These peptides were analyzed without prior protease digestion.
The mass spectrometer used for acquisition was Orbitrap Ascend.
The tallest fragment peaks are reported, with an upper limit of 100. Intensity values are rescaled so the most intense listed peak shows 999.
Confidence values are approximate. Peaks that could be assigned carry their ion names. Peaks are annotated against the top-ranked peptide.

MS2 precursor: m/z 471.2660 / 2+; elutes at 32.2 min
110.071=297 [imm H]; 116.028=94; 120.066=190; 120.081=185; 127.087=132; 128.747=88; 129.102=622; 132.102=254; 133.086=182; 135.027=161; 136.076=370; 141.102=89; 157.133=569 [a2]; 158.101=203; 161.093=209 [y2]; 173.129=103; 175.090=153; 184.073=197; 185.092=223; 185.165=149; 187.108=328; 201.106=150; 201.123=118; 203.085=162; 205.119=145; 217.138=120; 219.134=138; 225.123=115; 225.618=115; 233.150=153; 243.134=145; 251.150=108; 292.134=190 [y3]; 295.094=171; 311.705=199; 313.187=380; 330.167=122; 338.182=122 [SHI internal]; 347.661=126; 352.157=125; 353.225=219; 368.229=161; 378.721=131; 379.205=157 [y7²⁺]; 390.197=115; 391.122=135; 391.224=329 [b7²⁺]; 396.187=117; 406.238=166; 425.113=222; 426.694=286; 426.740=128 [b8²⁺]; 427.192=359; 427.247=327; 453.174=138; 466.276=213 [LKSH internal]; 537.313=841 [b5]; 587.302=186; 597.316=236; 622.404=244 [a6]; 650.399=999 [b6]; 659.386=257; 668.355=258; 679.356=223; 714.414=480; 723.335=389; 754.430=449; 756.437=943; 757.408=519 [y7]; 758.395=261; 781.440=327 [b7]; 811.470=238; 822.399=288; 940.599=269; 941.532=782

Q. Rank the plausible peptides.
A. {"ALKSHIMAA": "95%"}

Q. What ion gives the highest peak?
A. At m/z 650.399 the ion is b6, which denotes the first 6 residues (ALKSHI), charge 1+.

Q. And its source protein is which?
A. T-complex protein 1 subunit epsilon (CCT5, P48643), residues 33 to 41.

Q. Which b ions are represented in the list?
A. b5, b6, b7 and b8.